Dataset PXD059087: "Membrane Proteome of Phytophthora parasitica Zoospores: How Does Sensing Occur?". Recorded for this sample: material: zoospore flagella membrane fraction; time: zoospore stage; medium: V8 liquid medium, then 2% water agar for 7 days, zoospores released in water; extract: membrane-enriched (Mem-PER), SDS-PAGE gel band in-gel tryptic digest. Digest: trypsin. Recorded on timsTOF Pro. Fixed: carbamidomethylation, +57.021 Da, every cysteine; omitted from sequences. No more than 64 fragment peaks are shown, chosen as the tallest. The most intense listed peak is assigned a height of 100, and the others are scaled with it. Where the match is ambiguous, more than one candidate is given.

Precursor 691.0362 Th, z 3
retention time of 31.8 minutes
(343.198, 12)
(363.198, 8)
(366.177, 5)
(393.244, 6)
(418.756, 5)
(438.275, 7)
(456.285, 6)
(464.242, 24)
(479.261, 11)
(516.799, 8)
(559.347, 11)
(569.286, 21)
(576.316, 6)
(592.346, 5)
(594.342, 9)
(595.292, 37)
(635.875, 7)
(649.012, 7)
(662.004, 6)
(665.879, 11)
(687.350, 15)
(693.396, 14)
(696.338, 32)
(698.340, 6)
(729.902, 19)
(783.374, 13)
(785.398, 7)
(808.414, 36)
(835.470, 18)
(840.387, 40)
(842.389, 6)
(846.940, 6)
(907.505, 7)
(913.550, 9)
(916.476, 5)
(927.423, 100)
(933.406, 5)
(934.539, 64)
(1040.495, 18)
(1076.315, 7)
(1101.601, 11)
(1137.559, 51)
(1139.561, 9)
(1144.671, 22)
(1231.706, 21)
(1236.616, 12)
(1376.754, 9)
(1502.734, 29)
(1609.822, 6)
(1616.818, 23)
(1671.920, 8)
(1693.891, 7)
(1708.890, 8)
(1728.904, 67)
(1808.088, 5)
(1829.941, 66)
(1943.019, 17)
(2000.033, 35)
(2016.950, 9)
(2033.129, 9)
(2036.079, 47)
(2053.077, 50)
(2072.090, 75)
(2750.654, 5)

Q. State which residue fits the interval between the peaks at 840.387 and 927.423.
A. Subtraction gives 87.036, which matches the residue mass of serine (S) (87.032).

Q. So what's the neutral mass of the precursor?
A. 2070.087 Da, which is the difference m/z − 1.00728 multiplied by 3.

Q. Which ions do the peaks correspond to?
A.
363.198,y(3)
464.242,y(4)
595.292,y(5)
696.338,y(6)
783.374,y(7)
840.387,y(8)
927.423,y(9)
1040.495,y(10)
1137.559,y(11)
569.286,y(11)^2
1236.616,y(12)
687.350,y(13)^2
1502.734,y(14)
808.414,y(15)^2
1728.904,y(16)
1829.941,y(17)
1943.019,y(18)
2000.033,y(19)
343.198,b(4)
456.285,b(5)
835.470,b(8)
934.539,b(9)
1144.671,b(11)
1231.706,b(12)
1708.890,b(17)
438.275,b(5)-H2O
729.902,b(15)-H2O^2
366.177,int EHV
479.261,int LEHV

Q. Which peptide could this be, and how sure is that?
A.
#1 AGLTLLEHVPISGSTMTSTR (0.99)

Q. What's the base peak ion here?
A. Ion y(9) is the peak at m/z 927.423: the last 9 residues (SGSTMTSTR), charge 1+.

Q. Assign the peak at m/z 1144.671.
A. The peak at m/z 1144.671 is b(11): the first 11 residues (AGLTLLEHVPI), charge 1+.